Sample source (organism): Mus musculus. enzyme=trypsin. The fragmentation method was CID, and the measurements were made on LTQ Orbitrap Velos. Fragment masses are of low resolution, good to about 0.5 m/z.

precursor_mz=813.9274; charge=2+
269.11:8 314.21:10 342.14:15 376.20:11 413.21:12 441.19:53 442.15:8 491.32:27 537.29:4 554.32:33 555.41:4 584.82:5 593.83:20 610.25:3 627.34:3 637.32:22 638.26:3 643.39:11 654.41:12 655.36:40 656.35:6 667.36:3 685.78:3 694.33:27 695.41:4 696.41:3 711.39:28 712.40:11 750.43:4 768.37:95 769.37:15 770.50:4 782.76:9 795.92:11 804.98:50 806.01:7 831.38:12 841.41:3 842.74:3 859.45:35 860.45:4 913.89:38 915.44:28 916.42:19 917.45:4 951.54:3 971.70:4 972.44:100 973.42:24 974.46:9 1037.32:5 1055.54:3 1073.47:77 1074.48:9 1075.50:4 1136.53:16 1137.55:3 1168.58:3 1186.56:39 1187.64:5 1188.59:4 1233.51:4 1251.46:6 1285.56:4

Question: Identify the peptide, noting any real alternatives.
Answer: C(+125.05)LVLTGFGGYDK(+229.16) (confidence 99%)

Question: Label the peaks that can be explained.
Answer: y7 972.44; y5 768.37; y8 1073.47; b3 441.19; parent-H2O 2+ 804.98; b5 655.36; y9 1186.56; b7 859.45; b4 554.32; y6 915.44; y4 711.39; b6-H2O or y4-NH3 694.33; y2 491.32; b5-H2O or y3-NH3 637.32; y9 2+ 593.83; b10 1136.53; b2 342.14; y5 13C 769.37; a3 413.21; y3 654.41; b6 712.40; y1 376.20; y10 2+ 643.39; a2 314.21; y8 13C 1074.48; b3 13C 442.15; b11 1251.46; b5 13C 656.35; y9 13C 1187.64; y9-H2O 2+ 584.82; b7 13C 860.45; y10 1285.56; y5-H2O 750.43; b4 13C 555.41; b11-H2O 1233.51; b10 13C 1137.55; y9-H2O 1168.58; b7-H2O 841.41; y8-H2O 1055.54; a5 627.34

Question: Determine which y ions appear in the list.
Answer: y1, y2, y3, y4, y5, y6, y7, y8, y9 and y10.

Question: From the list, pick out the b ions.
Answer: b2, b3, b4, b5, b6, b7, b10 and b11.